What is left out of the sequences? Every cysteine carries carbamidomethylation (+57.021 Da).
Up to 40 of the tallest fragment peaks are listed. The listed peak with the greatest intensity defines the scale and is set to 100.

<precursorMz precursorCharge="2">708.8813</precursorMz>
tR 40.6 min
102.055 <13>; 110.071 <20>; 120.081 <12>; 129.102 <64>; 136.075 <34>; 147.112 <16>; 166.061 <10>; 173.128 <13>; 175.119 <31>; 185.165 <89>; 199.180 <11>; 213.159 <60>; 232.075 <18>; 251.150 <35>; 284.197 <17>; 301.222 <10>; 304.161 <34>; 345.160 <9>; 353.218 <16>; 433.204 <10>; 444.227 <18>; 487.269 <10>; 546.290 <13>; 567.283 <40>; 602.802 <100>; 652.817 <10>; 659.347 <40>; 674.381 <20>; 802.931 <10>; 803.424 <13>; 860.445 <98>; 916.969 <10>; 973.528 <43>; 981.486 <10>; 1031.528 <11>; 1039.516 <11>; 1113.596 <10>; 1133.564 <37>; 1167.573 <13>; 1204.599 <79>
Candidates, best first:
1. VIACIGEKLEER - 99%
Modified residues: only the fixed ones; Formula: C60H105N17O20S; Monoisotopic mass: 1415.7443 Da; Backbone bonds with an ion: 11 of 11; Source protein: Triosephosphate isomerase (100114064, A0A7M7IUE0); Order not fixed by the main ion series: none
Fragment matches: y1 (175.119) | y2 (304.161) | y3 (433.204) | y4 (546.290) | y5 (674.381) | y6 (803.424) | y7 (860.445) | y8 (973.528) | y8 2+ (487.269) | y9 (1133.564) | y9 2+ (567.283) | y10 (1204.599) | y10 2+ (602.802) | y11 2+ (659.347) | b2 (213.159) | b3 (284.197) | b4 (444.227) | b10 (1113.596) | a2 (185.165) | int. AC (232.075) | int. IAC (345.160) | immonium E (102.055)

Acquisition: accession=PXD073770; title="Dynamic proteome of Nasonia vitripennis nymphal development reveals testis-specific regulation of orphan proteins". The specimen is from Nasonia vitripennis. Proteolysis: trypsin. Instrument used: Q Exactive HF.